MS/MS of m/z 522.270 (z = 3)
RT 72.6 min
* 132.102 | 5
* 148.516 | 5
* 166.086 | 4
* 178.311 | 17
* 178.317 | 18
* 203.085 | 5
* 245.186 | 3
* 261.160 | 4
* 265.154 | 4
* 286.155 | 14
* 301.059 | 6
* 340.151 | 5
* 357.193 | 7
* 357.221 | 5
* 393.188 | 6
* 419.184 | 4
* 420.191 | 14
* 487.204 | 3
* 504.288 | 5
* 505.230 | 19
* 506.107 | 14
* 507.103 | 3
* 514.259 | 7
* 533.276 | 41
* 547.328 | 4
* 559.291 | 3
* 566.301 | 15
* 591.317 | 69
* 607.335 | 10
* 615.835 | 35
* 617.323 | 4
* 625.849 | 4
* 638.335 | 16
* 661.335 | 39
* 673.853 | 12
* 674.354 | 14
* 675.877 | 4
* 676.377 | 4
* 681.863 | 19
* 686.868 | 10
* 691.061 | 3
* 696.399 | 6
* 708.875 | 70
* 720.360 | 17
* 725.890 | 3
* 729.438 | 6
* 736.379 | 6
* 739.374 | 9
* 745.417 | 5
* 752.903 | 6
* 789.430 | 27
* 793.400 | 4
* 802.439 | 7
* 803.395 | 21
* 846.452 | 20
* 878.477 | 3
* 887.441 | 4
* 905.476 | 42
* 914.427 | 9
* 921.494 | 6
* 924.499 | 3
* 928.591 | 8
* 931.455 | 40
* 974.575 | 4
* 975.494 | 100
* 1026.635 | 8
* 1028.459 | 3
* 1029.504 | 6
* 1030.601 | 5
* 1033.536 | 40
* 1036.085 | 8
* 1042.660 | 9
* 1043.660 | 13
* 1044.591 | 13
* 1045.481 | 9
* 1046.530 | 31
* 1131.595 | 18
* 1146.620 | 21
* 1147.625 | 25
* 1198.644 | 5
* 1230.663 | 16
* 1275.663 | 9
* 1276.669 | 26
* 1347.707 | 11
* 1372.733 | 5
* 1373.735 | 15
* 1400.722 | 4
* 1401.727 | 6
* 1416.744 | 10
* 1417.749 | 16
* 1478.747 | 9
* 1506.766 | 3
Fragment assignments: {"166.086": "y1", "607.335": "y4", "736.379": "y5", "793.400": "y6", "921.494": "y7", "681.863": "y11++", "591.317": "z4", "720.360": "z5", "905.476": "z7", "1033.536": "z8", "1146.620": "z9", "1275.663": "z10", "638.335": "z10++", "673.853": "z11++", "739.374": "z12++", "203.085": "b2", "420.191": "c4", "533.276": "c5", "661.335": "c6", "789.430": "c7", "846.452": "c8", "975.494": "c9", "1131.595": "c10", "566.301": "c10++", "1230.663": "c11", "615.835": "c11++", "1416.744": "c12", "708.875": "c12++", "1147.625": "z9+H", "1276.669": "z10+H", "1347.707": "z11+H", "1478.747": "z12+H", "419.184": "c4-H", "286.155": "internal-VW", "674.354": "z11++ M+1", "1417.749": "c12 M+1"}
Peptide matches:
1. AMAELQKGERVWF 99%
Elemental formula: C71H109N19O19S
Bond coverage: 12 of 12
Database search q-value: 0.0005
Protein match: Multimerin-2 (MMRN2, Q9H8L6)
Residues: 912-924
Measured neutral mass: 1563.788 Da
Order not shown by the fragments: none

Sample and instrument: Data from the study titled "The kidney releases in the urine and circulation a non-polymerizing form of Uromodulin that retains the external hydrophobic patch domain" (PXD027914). Material from Homo sapiens was analysed. Experimental condition: method: Orbitrap Fusion Lumos, chymotrypsin digest, EThcD. Protease used: chymotrypsin. Fragmentation technique: EThcD.